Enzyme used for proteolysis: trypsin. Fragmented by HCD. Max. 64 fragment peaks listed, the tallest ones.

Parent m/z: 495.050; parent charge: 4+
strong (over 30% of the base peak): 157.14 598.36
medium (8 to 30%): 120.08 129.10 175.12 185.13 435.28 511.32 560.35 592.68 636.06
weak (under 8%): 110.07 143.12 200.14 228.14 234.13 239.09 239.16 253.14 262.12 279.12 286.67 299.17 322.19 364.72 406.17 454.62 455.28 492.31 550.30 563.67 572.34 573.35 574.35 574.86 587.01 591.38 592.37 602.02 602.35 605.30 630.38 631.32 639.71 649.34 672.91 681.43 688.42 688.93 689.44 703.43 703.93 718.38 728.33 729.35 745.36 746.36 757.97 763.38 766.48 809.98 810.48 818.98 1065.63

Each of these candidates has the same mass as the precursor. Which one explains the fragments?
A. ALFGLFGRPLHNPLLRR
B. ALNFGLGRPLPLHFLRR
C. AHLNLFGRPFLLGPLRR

Option B, ALNFGLGRPLPLHFLRR. Matched b and y ions by option: 4 for A, 14 for B and 3 for C.

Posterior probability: 0.99
Assigned peaks: 175.12 y1; 591.38 y4; 364.72 y5++; 574.86 y9++; 681.43 y11++; 454.62 y11+++; 492.31 y12+++; 766.48 y13++; 511.32 y13+++; 560.35 y14+++; 598.36 y15+++; 636.06 y16+++; 185.13 b2; 299.17 b3; 574.35 y4-NH3; 672.91 y11-NH3++; 757.97 y13-NH3++; 157.14 a2; 200.14 int(LN-CO); 228.14 int(LN); 234.13 int(NF-CO); 262.12 int(NF); 110.07 imm H; 120.08 imm F